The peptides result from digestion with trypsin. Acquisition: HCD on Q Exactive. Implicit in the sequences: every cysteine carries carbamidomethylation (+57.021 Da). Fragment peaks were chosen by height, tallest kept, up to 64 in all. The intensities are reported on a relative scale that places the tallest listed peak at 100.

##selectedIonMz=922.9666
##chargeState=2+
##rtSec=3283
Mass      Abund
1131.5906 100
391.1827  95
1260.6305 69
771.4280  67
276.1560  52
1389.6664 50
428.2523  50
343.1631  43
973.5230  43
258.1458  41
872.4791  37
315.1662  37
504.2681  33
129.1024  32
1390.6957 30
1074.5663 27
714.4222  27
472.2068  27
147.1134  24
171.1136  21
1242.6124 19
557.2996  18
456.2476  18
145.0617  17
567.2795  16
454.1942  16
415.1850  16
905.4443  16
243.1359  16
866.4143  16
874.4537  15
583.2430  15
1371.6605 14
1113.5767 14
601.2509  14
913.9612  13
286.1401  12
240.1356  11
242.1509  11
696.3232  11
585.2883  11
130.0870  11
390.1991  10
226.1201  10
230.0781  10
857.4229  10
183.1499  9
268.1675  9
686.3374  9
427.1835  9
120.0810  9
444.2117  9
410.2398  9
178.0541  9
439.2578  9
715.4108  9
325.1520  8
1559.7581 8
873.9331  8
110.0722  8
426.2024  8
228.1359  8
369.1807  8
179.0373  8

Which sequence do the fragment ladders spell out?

Precursor (2+) at m/z 922.9666: neutral mass 1843.919 Da.

Take water plus a proton (19.018) as the start and read the y series from the C-terminus:
y1 147.1134: +128.0956 = K
y2 276.1560: +129.0426 = E
y3 391.1827: +115.0267 = D
y4 504.2681: +113.0854 = L/I
y ion 771.4280: +267.1599 = unidentified residues
y ion 872.4791: +101.0511 = T
y ion 973.5230: +101.0439 = T
y ion 1074.5663: +101.0433 = T
y ion 1131.5906: +57.0243 = G
y ion 1260.6305: +129.0399 = E
y ion 1389.6664: +129.0359 = E
y ion 1559.7581: +170.0917 = a gap that fits A + V, or G + L/I (order open)
The whole peptide (MH+) lies 285.17 above the last y ion, matching unidentified residues

We read the b series from the N-terminus, starting from a proton (1.007):
b2 171.1136: +170.1063 = a gap that fits A + V, or G + L/I (order open)
b3 286.1401: +115.0265 = a gap consistent with D
b4 343.1631: +57.0230 = G
b5 456.2476: +113.0845 = L/I
b6 585.2883: +129.0407 = E

These steps get as far as {170.1063}{115.0265}GLEEGTTT{267.1599}LDEK, leaving the gaps open. I and L are not distinguished.

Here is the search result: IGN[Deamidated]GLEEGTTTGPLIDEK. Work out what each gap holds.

- IG: calculated 170.106, observed 170.1063
- N[Deamidated]: calculated 115.027, observed 115.0265
- GPL: calculated 267.158, observed 267.1599
Calculated mass 1843.905 Da; observed 1843.919 Da.

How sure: high
Labelled peaks: 1131.5906 -> y11, 391.1827 -> y3, 1260.6305 -> y12, 771.4280 -> y7, 276.1560 -> y2, 1389.6664 -> y13, 428.2523 -> a5, 343.1631 -> b4, 973.5230 -> y9, 258.1458 -> a3, 872.4791 -> y8, 315.1662 -> a4, 504.2681 -> y4, 129.1024 -> y1-18, 1074.5663 -> y10, 147.1134 -> y1, 171.1136 -> b2, 1242.6124 -> y12-18, 557.2996 -> y11-18^2, 456.2476 -> b5, 567.2795 -> b6-18, 415.1850 -> internal-N[Deamidated]GLE, 243.1359 -> internal-LE, 866.4143 -> y17^2, 1371.6605 -> y13-18, 1113.5767 -> y11-18, 913.9612 -> precursor-18^2, 286.1401 -> b3, 696.3232 -> b7-18, 585.2883 -> b6, 130.0870 -> y1-17, 230.0781 -> internal-GN[Deamidated]G, 857.4229 -> y17-18^2, 268.1675 -> internal-GPL, 686.3374 -> y13-18^2, 439.2578 -> internal-PLID, 325.1520 -> b4-18, 1559.7581 -> y15